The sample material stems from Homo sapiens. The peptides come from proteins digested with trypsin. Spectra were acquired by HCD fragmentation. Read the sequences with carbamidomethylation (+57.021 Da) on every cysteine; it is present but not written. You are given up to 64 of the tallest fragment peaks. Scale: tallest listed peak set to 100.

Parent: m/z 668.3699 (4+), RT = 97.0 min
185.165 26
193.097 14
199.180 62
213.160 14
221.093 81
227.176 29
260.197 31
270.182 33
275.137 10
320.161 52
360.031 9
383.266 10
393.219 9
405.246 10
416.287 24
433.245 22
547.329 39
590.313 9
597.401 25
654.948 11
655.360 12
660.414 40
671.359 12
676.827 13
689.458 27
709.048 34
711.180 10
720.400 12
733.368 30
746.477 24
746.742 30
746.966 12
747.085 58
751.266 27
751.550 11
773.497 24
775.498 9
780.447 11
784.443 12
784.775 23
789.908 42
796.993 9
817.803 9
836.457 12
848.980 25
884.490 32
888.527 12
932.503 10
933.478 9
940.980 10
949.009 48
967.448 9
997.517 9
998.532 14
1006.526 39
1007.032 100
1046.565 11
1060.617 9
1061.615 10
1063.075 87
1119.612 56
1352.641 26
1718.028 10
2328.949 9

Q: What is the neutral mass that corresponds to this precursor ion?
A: 2669.450 Da, where the mass equals 4 times (m/z − 1.00728).

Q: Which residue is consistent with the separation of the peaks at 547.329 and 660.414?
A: Spacing 113.085 -> leucine or isoleucine (L/I), residue mass 113.084.

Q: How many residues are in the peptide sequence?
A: 24 amino acid residues.

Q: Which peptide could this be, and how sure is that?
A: {"YGVIILDEAHERTLATDILMGVLK": 0.99}

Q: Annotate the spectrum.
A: 260.197: y2+; 416.287: y4+; 547.329: y5+; 660.414: y6+; 773.497: y7+; 888.527: y8+; 1060.617: y10+; 780.447: y14++; 848.980: y15++; 884.490: y16++; 949.009: y17++; 1006.526: y18++; 671.359: y18+++; 1063.075: y19++; 709.048: y19+++; 1119.612: y20++; 746.742: y20+++; 784.443: y21+++; 836.457: y23+++; 221.093: b2+; 320.161: b3+; 433.245: b4+; 940.980: b17-NH3++; 997.517: b18-NH3++; 193.097: a2+; 185.165: int(VI-CO); 199.180: int(II-CO); 213.160: int(VI); 227.176: int(II); 270.182: int(GVI); 383.266: int(GVII); 784.775: y21+++ M+1; 1061.615: y10+ M+1

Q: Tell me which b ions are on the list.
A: b2, b3 and b4.

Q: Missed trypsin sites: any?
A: Yes, 1: after R12.

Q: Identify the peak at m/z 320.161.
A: Identity of m/z 320.161: b3+ - the first 3 residues (YGV), charge 1+.

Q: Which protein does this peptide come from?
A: ATP-dependent RNA helicase DHX15 (DHX15, O43143), residues 254 to 277.